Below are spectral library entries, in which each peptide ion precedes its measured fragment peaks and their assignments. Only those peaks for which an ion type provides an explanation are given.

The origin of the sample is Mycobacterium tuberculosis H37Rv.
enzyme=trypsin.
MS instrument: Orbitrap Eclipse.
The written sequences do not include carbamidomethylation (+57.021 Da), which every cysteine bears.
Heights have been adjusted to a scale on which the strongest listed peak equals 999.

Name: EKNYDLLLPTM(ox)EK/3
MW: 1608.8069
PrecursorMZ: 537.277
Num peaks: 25
129.102 60 y1-H2O
136.076 108 Imm-Y
147.113 40 y1
240.135 58 b2-H2O
258.146 40 b2
279.151 33 y5-CH4SO(2+)
311.150 263 y5(2+)
359.192 61 y3-CH4SO
393.140 33 internal NYD
423.191 87 y3
460.241 83 y4-CH4SO
475.187 68 internal PTM(ox)E
506.228 75 y4-H2O
524.241 118 y4
557.295 475 y5-CH4SO
603.283 113 y5-H2O
621.293 999 y5
632.274 84 b5-H2O
650.283 101 b5
670.379 90 y6-CH4SO
734.378 199 y6
745.354 169 b6-H2O
763.364 201 b6
858.439 134 b7-H2O
876.449 176 b7
Conf.: 99%

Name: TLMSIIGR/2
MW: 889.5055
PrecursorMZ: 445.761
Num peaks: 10
158.093 74 y1-NH3
175.119 225 y1
187.144 999 a2
215.114 100 y2-NH3
215.139 181 b2
232.140 66 y2
458.309 116 y4
545.343 438 y5
658.372 63 y6-H2O
676.384 899 y6
Conf.: 99%

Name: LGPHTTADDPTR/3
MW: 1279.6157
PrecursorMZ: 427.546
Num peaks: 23
110.071 244 Imm-H
143.118 48 a2
158.093 71 y1-NH3
171.113 62 b2
175.119 354 y1
187.113 140 y3(2+)
199.108 67 internal PT
207.124 40 internal PH-CO
235.119 155 internal PH
239.115 88 internal HT
276.167 183 y2
292.142 53 internal GPH
304.164 40 b6(2+)
356.194 97 y3-NH3
373.221 999 y3
488.249 164 y4
498.230 119 y9-H2O(2+)
547.254 60 y10-NH3(2+)
589.313 67 b6-H2O
603.275 141 y5
674.315 52 y6
775.367 84 y7
876.406 189 y8
Conf.: 99%

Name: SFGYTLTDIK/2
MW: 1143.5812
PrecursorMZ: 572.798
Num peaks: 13
120.081 297 Imm-F
129.102 241 y1-H2O
130.086 134 y1-NH3
136.076 267 Imm-Y
147.113 228 y1
207.113 999 a2
235.108 121 b2
260.197 163 y2
292.130 114 b3
476.272 88 y4
690.404 191 y6
853.460 87 y7
910.489 452 y8
Conf.: 99%